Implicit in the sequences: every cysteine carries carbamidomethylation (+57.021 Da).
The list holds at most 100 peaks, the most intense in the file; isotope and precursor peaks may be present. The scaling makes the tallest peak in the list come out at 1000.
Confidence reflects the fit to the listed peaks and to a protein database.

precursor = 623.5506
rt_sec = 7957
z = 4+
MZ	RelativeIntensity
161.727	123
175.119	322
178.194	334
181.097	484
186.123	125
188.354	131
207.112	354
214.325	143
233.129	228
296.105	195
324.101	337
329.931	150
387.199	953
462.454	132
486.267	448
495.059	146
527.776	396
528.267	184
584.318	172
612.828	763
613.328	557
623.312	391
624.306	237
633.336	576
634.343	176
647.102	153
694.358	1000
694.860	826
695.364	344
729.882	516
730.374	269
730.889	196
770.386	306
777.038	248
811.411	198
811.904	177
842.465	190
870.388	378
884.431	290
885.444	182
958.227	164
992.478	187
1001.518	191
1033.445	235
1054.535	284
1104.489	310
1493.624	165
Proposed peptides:
* YCGKPYTYAYGLGLNHFVPDR (confident)
Calculated mass: 2490.1791 Da | Cleavages seen: 13 of 20 | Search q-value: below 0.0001 | Organism: Homo sapiens | Measured neutral mass: 2490.173 Da | Residues the ladder does not order: Y1-C2, G3-T7, G13-L14, P19-D20
Labelled peaks: y1+ = 175.12, int. GK = 186.12, a2+ = 296.11, b2+ = 324.10, y3+ = 387.20, y4+ = 486.27, y9++ = 527.78, y10++ = 584.32, y11++ = 612.83, y11++ iso1 = 613.33, y5+ = 633.34, y5+ iso1 = 634.34, y12++ = 694.36, y12++ iso1 = 694.86, y12++ iso2 = 695.36, y13++ = 729.88, y6+ = 770.39, y14++ = 811.41, b7+ = 870.39, y7+ = 884.43, b8+ = 1033.45, y9+ = 1054.54, b9+ = 1104.49

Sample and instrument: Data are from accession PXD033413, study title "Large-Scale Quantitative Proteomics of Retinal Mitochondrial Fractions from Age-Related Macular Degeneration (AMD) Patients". The origin of the sample is Homo sapiens. The sample: material: retinal pigment epithelium, organelle-enriched fraction; clinical group: no AMD (Minnesota Grading System stage 1). The digest was prepared with trypsin. The mass spectrometer used for acquisition was Orbitrap Fusion Lumos.